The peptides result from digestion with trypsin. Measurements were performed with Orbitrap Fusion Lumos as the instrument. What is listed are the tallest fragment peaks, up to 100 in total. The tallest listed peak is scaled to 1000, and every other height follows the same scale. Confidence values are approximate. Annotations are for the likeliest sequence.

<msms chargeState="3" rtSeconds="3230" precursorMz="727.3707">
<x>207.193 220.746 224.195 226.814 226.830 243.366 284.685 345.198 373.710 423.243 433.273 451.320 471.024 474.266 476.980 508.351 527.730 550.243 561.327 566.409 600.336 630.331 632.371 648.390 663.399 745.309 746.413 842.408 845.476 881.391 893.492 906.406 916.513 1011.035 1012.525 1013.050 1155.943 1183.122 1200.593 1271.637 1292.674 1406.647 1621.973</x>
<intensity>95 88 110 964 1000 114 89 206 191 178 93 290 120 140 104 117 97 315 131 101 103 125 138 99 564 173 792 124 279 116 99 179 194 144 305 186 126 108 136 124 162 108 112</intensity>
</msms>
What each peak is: b3 at 561.327 | y6 at 630.331 | b4 at 632.371 | b6 at 746.413 | y8-CH4SO at 842.408 | b7 at 845.476 | y8 at 906.406 | b8 at 916.513 | y12-CH4SO at 1200.593 | y13-CH4SO at 1271.637
Leading candidate: [TMTpro]-AANAGGVATSGLEM[Oxidation]AQNAAR (highly likely, 90%)
Monoisotopic mass: 2179.0976 Da | Share of listed intensity explained: 25% | Measured neutral mass: 2179.090 Da